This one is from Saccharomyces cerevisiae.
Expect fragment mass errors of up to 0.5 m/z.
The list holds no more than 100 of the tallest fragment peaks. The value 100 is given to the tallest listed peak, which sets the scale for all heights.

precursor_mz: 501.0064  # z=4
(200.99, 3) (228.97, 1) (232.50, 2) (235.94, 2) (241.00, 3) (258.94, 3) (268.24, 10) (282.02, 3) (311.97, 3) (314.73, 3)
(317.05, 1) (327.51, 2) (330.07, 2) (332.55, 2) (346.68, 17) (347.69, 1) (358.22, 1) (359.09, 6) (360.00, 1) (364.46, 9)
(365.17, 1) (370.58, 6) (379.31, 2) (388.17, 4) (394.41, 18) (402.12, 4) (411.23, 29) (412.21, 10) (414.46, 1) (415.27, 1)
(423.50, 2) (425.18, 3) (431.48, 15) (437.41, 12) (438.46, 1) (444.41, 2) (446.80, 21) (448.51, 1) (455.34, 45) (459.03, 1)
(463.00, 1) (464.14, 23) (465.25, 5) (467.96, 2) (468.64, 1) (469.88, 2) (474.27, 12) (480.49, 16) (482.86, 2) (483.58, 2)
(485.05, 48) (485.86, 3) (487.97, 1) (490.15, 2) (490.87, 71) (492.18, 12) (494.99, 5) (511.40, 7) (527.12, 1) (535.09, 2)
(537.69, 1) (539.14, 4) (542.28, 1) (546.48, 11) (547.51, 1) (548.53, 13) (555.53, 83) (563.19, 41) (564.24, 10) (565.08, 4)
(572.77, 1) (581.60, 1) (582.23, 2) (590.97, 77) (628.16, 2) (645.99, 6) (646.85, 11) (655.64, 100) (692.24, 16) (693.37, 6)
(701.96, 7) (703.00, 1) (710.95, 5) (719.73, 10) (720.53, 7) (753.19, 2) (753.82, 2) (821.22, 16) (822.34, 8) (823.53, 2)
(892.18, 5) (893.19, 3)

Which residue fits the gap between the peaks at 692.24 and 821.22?
That is a gap of 128.98, so it matches glutamate (E) (residue mass 129.04).

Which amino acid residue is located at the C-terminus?
Arginine (R).

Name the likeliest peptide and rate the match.
[TMT6plex]-SM[Oxidation]VEEAEASGRIHPSR
Confidence: 99%

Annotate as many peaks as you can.
b4++ = 346.68; y3 = 359.09; y3 isotope = 360.00; y11+++ = 394.41; y12+++ = 437.41; y8++ = 455.34; b2 = 464.14; b2 isotope = 465.25; y13+++ = 480.49; y9++ = 490.87; y10-H2O++ or b8++ = 546.48; b13+++ = 548.53; y10++ = 555.53; b3 = 563.19; b3 isotope = 564.24; y11++ = 590.97; y12++ = 655.64; b4 = 692.24; b4 isotope = 693.37; y13++ = 719.73; b5 = 821.22